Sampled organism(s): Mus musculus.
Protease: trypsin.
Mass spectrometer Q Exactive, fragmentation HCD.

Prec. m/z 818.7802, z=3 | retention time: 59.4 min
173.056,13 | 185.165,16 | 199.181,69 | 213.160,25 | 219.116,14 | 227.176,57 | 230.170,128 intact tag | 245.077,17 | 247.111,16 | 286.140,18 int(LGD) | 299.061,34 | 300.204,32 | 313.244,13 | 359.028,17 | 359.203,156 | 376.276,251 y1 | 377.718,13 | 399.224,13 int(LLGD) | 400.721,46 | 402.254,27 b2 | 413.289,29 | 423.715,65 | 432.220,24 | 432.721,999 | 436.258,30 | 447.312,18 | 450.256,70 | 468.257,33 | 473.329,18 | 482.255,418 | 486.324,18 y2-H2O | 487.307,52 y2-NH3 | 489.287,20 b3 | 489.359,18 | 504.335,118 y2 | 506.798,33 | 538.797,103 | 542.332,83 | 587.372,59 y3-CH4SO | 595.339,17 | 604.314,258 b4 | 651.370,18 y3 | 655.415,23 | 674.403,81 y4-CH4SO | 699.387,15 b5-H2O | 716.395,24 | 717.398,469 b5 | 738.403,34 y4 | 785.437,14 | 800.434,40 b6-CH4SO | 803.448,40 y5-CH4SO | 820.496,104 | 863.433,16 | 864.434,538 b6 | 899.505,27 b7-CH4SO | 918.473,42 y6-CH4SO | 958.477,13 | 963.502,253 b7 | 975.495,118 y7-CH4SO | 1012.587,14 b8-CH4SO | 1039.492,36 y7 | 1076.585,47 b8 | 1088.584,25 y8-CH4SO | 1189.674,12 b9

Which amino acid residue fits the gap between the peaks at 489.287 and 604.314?
Peak-to-peak difference 115.027; matches aspartate (D), residue mass 115.027.

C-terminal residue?
Residue: lysine (K).

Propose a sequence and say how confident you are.
[TMT6plex]-TASDLM[Oxidation]VLLLLGDESM[Oxidation]QK[TMT6plex]
Estimated confidence: high
Close rivals: none in contention